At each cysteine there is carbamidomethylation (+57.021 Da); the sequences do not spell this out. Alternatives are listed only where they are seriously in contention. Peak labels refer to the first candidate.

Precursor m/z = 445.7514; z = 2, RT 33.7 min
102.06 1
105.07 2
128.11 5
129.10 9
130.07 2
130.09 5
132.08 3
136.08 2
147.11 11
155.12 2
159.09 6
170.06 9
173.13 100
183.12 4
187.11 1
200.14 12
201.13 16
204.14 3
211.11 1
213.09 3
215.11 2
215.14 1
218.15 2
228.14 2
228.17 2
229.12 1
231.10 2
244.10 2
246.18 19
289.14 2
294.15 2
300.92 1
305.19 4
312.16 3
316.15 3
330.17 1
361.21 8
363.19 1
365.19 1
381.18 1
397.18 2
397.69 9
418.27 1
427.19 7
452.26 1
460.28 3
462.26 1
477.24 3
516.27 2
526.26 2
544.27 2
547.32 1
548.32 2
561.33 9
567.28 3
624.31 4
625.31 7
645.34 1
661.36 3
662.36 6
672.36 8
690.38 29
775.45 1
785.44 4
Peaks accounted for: y1 (147.11), y2 (246.18), y3 (361.21), y4 (460.28), y5 (561.33), y6 (690.38), b2 (201.13), b3 (330.17), y1-H2O (129.10), y1-NH3 (130.09), y2-H2O (228.17), y6-H2O (672.36), b2-H2O (183.12), b3-H2O (312.16), a2 (173.13), internal VD-CO (187.11), internal ET-H2O (213.09), internal VD (215.11), internal ET (231.10), internal TVD (316.15), immonium E (102.06)
Peptide matches:
1. SIETVDVK, firm
Theoretical neutral mass: 889.4757 Da
Precursor mass error: +14.1 ppm
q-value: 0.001
Measured neutral mass: 889.488 Da
Stretches of unproven order: S1-I2
Likely also present: NLNELTGK/2 at m/z 444.75, with y2 (204.14), b2 (228.14), y3 (305.19), y4 (418.27), y5 (547.32), y6 (661.36)

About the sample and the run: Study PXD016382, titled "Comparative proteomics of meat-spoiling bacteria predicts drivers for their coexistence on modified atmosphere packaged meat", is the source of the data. Experimental condition: material: bacterial cells; medium: meat simulation medium; time: exponential growth phase. The sample was digested using trypsin. Peptides were fragmented with HCD and the spectra were recorded on Q Exactive HF-X.